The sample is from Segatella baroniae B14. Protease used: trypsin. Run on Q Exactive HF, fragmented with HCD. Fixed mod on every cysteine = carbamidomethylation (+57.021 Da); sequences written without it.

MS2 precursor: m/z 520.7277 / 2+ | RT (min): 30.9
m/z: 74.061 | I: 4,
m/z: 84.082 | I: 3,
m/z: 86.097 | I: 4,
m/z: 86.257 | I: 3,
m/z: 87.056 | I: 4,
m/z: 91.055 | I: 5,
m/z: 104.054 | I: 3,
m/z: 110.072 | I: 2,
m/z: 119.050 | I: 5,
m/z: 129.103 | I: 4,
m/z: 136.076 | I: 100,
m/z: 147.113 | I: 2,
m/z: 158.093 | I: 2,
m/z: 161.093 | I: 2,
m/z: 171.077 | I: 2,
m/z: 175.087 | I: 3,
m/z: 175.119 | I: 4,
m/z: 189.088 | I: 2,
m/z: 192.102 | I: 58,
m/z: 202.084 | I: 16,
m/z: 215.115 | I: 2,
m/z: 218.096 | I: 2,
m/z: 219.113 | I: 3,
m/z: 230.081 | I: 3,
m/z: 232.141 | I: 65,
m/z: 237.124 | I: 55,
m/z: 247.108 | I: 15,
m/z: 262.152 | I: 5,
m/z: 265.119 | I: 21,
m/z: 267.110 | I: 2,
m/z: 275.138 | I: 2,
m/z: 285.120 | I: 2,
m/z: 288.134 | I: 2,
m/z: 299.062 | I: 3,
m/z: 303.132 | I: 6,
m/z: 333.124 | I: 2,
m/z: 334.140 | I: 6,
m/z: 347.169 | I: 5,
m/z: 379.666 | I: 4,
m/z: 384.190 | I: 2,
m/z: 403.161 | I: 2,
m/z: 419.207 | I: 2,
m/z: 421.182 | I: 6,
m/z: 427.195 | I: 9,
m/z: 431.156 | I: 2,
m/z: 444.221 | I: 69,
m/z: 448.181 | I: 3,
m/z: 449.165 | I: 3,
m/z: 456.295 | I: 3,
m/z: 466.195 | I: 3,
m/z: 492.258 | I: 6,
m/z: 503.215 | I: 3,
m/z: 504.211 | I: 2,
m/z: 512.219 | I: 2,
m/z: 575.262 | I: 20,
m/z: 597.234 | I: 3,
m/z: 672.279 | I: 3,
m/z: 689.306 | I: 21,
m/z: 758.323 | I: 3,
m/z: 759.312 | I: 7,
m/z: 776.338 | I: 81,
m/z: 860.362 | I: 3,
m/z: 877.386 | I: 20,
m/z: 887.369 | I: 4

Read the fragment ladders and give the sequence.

The precursor at m/z 520.7277 with charge 2+ has a neutral mass of 1039.441 Da.

y fragments, read from the C-terminus, starting with one water and one proton (19.018):
y1 175.119: +156.101 = R
y2 232.141: +57.022 = G
y3 347.169: +115.028 = D
y4 444.221: +97.052 = P
y5 575.262: +131.041 = M
y6 689.306: +114.044 = N
y7 776.338: +87.032 = S
y8 877.386: +101.048 = T
Difference between MH+ and the last y ion: 163.06 = Y

b series, read from the N-terminus, beginning at a proton (1.007):
b2 265.119: +264.112 = maybe T + Y; order not shown
b4 466.195: +201.076 = maybe N + S; order not shown
b5 597.234: +131.039 = M

The matched sequence, YTSNMPDGR, has a theoretical mass of 1039.439 Da.

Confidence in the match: high
Assignments:
175.119,y1+
232.141,y2+
347.169,y3+
444.221,y4+
575.262,y5+
288.134,y5++
689.306,y6+
776.338,y7+
877.386,y8+
265.119,b2+
466.195,b4+
597.234,b5+
158.093,y1-NH3+
215.115,y2-NH3+
427.195,y4-NH3+
672.279,y6-NH3+
758.323,y7-H2O+
759.312,y7-NH3+
379.666,y7-H2O++
860.362,y8-NH3+
247.108,b2-H2O+
334.140,b3-H2O+
448.181,b4-H2O+
449.165,b4-NH3+
237.124,a2+
512.219,precursor-NH3++
161.093,int. TS-CO
171.077,int. TS-H2O
189.088,int. TS
202.084,int. SN
285.120,int. TSN-H2O
303.132,int. TSN
333.124,int. SNM
74.061,imm T
87.056,imm N
104.054,imm M
136.076,imm Y